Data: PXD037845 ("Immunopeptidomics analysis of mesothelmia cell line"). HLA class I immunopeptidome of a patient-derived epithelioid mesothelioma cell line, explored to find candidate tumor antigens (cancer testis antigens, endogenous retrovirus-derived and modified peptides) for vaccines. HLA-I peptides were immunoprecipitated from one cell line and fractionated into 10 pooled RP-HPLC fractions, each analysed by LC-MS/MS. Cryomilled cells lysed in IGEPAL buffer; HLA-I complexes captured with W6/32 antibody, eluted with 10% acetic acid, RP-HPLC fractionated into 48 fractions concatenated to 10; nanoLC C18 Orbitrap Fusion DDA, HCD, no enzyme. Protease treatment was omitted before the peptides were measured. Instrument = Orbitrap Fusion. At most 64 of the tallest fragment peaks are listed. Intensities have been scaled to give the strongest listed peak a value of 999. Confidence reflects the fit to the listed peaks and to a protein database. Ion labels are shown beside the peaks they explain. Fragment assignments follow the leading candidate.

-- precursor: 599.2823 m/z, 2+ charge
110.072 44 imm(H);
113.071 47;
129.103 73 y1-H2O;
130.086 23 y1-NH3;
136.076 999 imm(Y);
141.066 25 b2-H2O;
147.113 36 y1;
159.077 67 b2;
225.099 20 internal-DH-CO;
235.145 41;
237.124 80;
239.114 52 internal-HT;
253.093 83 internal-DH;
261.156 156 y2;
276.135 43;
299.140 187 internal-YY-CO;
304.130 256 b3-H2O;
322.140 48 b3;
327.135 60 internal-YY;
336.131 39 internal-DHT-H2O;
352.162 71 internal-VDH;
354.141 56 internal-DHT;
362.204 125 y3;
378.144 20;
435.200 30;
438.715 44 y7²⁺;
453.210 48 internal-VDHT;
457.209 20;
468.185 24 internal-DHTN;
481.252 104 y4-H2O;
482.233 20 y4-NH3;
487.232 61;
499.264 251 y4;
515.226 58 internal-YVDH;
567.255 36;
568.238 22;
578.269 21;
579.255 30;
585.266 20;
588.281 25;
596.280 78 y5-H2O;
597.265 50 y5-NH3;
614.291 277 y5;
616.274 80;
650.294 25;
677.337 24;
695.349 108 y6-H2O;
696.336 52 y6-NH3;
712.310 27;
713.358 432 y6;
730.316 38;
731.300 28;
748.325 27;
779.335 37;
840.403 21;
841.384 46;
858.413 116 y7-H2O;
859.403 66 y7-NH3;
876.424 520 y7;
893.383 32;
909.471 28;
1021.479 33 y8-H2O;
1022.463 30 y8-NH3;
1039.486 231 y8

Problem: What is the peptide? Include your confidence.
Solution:
- GTYYVDHTNK - 0.99

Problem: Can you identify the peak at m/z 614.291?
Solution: m/z 614.291 represents y5, namely the last 5 residues (DHTNK), charge 1+.